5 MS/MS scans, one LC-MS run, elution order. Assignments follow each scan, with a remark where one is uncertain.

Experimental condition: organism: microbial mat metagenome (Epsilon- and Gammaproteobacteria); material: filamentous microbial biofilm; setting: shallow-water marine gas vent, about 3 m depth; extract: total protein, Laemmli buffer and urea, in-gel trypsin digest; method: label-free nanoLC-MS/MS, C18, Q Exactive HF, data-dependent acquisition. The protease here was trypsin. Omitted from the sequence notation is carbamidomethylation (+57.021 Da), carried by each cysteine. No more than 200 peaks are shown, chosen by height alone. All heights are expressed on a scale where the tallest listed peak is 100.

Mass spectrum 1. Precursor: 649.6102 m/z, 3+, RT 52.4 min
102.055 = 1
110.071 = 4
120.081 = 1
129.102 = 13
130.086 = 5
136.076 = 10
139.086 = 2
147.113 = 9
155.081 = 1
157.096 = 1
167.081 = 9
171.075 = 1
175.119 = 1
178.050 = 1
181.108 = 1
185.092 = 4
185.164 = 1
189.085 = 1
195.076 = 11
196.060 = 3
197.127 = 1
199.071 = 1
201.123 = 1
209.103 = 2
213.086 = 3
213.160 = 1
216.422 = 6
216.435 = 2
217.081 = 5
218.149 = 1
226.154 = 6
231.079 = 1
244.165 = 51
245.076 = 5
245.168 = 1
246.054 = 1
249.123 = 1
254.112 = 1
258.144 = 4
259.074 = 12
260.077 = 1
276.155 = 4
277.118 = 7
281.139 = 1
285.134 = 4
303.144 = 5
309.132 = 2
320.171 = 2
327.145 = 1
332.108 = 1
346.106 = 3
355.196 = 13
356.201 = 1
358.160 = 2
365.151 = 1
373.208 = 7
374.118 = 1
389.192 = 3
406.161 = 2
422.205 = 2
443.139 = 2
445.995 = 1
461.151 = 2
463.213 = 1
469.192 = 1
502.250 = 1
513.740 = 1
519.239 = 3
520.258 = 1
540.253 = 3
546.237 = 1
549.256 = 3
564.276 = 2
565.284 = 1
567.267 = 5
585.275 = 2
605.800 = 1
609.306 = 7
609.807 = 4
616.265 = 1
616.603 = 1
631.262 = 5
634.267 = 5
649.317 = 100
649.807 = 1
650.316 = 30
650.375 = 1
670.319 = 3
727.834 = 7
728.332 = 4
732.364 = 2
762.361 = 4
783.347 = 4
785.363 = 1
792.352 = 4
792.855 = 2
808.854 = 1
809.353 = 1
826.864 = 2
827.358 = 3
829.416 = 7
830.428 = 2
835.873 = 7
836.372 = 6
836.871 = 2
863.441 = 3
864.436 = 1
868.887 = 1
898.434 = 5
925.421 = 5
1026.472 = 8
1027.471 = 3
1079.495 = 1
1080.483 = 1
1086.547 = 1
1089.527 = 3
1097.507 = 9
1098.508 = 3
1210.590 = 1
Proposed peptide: unidentified
Observed mass: 1945.809 Da

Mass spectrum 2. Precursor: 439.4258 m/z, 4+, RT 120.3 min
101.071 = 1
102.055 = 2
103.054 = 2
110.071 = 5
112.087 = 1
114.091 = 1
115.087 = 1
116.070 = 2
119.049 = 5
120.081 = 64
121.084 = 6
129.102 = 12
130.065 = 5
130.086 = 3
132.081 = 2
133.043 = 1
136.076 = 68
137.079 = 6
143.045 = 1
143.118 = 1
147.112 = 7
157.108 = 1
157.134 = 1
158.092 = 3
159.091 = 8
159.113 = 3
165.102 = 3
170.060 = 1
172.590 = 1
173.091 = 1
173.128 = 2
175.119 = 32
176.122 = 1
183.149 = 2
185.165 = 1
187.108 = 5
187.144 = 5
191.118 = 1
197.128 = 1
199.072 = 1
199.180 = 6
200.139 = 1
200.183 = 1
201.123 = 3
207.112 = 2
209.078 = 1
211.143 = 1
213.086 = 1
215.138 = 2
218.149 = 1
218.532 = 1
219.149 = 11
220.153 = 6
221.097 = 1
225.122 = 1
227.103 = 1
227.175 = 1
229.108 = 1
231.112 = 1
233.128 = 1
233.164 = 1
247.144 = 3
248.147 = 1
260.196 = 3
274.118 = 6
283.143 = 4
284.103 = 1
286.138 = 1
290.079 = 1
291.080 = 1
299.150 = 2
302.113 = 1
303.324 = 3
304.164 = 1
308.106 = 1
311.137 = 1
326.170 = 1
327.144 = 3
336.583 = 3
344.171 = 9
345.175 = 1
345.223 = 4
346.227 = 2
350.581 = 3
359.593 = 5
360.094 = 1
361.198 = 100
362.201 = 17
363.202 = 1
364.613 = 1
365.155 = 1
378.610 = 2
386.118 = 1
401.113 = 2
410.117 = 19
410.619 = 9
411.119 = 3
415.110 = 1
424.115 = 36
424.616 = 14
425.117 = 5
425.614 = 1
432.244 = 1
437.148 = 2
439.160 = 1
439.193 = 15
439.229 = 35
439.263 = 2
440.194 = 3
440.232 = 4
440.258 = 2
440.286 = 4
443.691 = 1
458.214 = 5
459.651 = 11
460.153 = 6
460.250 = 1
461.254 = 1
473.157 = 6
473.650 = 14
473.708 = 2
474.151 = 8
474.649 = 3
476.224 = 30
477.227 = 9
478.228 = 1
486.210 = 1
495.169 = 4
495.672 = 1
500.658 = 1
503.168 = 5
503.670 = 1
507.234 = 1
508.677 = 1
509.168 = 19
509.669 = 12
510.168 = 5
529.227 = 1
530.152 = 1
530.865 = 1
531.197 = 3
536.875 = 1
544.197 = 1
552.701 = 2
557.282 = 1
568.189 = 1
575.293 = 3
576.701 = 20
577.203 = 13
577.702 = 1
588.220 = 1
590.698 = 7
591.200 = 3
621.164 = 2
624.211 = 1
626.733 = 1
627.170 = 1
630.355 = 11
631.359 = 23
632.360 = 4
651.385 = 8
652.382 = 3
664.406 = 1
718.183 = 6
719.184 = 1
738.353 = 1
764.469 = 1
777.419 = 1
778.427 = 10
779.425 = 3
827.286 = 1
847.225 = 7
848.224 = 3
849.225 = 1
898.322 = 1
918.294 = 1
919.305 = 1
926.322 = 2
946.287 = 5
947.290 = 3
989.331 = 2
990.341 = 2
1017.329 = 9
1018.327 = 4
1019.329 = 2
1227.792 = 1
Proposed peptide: FCEENEVAYVDWR with a calcium ion in place of two protons (+37.947 Da) (unlocalised) 90%
Observed mass: 1753.674 Da
Labelled peaks:
imm(E)	102.06
imm(R-NH3)	112.09
imm(F)	120.08
imm(F) isotope	121.08
imm(C(cam))	133.04
imm(Y)	136.08
imm(Y) isotope	137.08
y1-H2O	157.11
y1-NH3	158.09
imm(W)	159.09
y2-NH3++	172.59
y1	175.12
y1 isotope	176.12
DW-CO internal	274.12
CE internal	290.08
DW internal	302.11
b2	308.11
y2-NH3	344.17
y2-NH3 isotope	345.18
y2	361.20
y2 isotope	362.20
y2 2nd isotope	363.20
b3	437.15
y3-H2O	458.21
y3	476.22
y3 isotope	477.23
y3 2nd isotope	478.23
y4-H2O	557.28
y4	575.29
b5	718.18
b5 isotope	719.18
y5	738.35
b6	847.23
b6 isotope	848.22
b6 2nd isotope	849.23
a7	918.29
a7 isotope	919.31
b7	946.29
b7 isotope	947.29
a8	989.33
b8	1017.33
b8 isotope	1018.33
b8 2nd isotope	1019.33

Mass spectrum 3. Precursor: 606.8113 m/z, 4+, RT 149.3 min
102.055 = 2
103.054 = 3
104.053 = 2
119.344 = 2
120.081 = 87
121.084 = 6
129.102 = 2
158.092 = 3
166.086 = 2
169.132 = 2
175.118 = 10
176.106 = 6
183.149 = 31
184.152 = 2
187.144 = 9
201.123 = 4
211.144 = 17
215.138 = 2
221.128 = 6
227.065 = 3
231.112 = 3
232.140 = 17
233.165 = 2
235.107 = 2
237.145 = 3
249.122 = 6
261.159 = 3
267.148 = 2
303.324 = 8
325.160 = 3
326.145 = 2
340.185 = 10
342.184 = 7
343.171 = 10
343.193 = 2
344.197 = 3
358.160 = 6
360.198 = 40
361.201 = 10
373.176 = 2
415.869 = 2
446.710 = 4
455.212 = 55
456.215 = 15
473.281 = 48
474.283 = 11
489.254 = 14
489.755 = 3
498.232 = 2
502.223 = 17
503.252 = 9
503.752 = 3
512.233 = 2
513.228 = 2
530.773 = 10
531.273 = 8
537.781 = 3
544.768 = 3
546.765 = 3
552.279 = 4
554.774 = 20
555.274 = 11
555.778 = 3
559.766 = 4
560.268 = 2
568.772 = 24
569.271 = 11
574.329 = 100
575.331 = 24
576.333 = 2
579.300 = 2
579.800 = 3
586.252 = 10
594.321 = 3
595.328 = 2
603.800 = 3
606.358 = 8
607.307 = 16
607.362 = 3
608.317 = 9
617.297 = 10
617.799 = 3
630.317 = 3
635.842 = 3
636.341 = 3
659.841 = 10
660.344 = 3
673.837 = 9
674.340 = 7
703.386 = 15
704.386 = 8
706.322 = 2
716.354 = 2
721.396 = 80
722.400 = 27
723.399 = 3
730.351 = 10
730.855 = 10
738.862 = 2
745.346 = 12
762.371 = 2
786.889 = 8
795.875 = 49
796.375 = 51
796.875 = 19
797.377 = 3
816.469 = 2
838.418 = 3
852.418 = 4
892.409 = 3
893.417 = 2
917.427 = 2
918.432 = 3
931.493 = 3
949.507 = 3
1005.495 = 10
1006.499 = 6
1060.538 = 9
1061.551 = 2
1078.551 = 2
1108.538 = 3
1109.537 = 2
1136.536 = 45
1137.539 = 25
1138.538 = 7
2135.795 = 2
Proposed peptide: no confident match
Observed mass: 2423.216 Da

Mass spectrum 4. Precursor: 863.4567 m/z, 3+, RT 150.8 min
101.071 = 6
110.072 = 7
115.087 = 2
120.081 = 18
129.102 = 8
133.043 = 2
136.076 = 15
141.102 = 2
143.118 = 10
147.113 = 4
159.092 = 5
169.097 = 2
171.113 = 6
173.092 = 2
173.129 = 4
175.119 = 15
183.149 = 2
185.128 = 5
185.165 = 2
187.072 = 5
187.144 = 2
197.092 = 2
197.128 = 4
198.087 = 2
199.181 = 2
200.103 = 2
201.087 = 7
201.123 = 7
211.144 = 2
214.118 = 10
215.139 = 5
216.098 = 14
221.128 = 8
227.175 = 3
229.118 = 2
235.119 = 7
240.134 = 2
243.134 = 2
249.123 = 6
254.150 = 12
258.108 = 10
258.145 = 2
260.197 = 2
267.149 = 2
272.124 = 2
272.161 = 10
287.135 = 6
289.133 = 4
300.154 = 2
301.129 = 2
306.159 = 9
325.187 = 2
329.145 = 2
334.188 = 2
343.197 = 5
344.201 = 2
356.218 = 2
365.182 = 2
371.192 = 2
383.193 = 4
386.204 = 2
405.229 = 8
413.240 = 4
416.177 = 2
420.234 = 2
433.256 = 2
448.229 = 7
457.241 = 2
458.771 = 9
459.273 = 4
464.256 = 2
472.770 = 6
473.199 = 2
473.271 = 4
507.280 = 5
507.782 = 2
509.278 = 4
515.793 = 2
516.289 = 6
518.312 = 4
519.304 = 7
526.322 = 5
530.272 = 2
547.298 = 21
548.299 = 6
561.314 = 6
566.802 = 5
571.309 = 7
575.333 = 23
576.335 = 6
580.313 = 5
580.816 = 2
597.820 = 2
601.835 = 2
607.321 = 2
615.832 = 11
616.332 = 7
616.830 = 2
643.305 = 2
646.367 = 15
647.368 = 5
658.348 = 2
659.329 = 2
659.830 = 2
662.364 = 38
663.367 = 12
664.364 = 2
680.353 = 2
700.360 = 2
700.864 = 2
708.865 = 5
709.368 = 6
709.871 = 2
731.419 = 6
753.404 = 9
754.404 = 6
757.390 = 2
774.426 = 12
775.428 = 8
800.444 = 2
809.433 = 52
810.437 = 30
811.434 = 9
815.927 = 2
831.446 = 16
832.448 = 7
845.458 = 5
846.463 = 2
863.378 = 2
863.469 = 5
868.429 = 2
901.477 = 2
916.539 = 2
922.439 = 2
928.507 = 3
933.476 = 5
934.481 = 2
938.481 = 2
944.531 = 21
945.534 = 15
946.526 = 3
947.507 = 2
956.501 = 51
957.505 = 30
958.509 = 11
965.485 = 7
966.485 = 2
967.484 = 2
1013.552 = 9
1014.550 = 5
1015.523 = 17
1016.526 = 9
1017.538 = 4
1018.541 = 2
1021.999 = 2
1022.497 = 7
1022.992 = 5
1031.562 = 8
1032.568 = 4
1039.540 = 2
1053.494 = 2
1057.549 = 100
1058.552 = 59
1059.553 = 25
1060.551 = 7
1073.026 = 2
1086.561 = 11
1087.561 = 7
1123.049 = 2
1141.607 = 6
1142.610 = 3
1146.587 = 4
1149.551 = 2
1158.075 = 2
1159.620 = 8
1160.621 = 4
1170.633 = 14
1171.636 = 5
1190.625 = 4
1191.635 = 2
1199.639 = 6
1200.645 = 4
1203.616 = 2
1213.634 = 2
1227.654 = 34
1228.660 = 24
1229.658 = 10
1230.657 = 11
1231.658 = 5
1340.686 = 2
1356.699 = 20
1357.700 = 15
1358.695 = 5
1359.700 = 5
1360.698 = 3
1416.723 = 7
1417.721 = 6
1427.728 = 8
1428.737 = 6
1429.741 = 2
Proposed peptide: VNPHVVEGLSQAEGITFFSGLVMR picked at isotope +1 90%
Theoretical neutral mass: 2586.3264 Da; Intensity explained: 66%; Observed mass: 2587.348 Da (M+1 peak); Residues the ladder does not order: V1-N2, P3-H4, E7-Q11
Labelled peaks:
imm(Q)	101.07
imm(H)	110.07
imm(F)	120.08
GL-CO internal	143.12
GL internal	171.11
AE-CO internal	173.09
LS-CO internal	173.13
y1	175.12
EG internal	187.07
IT-CO internal	187.14
b2-NH3	197.09
IT-H2O internal	197.13
SQ-H2O internal	198.09
QA internal	200.10
AE internal	201.09
LS internal	201.12
b2	214.12
IT internal	215.14
SQ internal	216.10
TF-CO internal	221.13
VE internal	229.12
PH internal	235.12
GLS-H2O internal	240.13
TF internal	249.12
GIT-H2O internal	254.15
AEG internal	258.11
GLS internal	258.15
GIT internal	272.16
SQA internal	287.14
y2-NH3	289.13
EGL internal	300.15
y2	306.16
QAE internal	329.15
PHV internal	334.19
LVM internal	344.20
AEGI internal	371.19
GLSQ internal	386.20
y3	405.23
SQAE internal	416.18
a4	420.23
PHVV internal	433.26
b4	448.23
b9-H2O++	464.26
ITFF internal	509.28
y4	518.31
a5	519.30
b5-NH3	530.27
b5	547.30
b5 isotope	548.30
y5	575.33
y5 isotope	576.34
b12-H2O++	607.32
b6	646.37
b6 isotope	647.37
y6	662.36
y6 isotope	663.37
y7	809.43
y7 isotope	810.44
y7 2nd isotope	811.43
y8	956.50
y8 isotope	957.51
y8 2nd isotope	958.51
b10-NH3	1015.52
b10-NH3 isotope	1016.53
b10-NH3 2nd isotope	1017.54
b10-NH3 3rd isotope	1018.54
y9-H2O	1039.54
y9	1057.55
y9 isotope	1058.55
y9 2nd isotope	1059.55
y9 3rd isotope	1060.55
y10	1170.63
y10 isotope	1171.64
b12-H2O	1213.63
y11	1227.65
y11 isotope	1228.66
y11 2nd isotope	1229.66
y11 3rd isotope	1230.66
y12	1356.70
y12 isotope	1357.70
y12 2nd isotope	1358.70
y12 3rd isotope	1359.70
y13	1427.73
y13 isotope	1428.74
y13 2nd isotope	1429.74

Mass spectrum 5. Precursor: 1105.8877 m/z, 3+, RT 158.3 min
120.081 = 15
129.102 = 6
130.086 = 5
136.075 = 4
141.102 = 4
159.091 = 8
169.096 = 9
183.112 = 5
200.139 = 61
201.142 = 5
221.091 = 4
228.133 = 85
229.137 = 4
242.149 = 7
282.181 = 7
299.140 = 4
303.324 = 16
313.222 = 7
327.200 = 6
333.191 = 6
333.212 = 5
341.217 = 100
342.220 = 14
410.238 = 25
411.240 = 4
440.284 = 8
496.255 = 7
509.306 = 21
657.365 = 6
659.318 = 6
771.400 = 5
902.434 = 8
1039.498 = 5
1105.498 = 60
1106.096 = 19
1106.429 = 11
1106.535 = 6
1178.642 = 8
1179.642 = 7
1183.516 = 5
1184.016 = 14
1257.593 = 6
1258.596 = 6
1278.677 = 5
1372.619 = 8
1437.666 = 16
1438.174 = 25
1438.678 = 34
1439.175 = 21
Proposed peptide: NILVPALQVFDTCSAAQIDAFHSGVYYWK picked at isotope +2 90%
Theoretical neutral mass: 3312.6278 Da; Intensity explained: 77%; Observed mass: 3314.641 Da (M+2 peak); Residues the ladder does not order: N1-I2, P5-V9, F10-I18, A20-F21, S23-V25, W28-K29
Labelled peaks:
imm(F)	120.08
y1-H2O	129.10
y1-NH3	130.09
imm(Y)	136.08
PA-CO internal	141.10
imm(W)	159.09
PA internal	169.10
a2	200.14
a2 isotope	201.14
b2	228.13
b2 isotope	229.14
LQ internal	242.15
PAL internal	282.18
a3	313.22
y2	333.19
b3	341.22
b3 isotope	342.22
PALQ internal	410.24
PALQ internal isotope	411.24
b4	440.28
y3	496.26
PALQV internal	509.31
y4	659.32
y7	902.43
y8	1039.50
y20++	1183.52
y20++ isotope	1184.02
y10	1257.59
y10 isotope	1258.60
y11	1372.62
y25++	1437.67
y25++ isotope	1438.17
y25++ 2nd isotope	1438.68
y25++ 3rd isotope	1439.18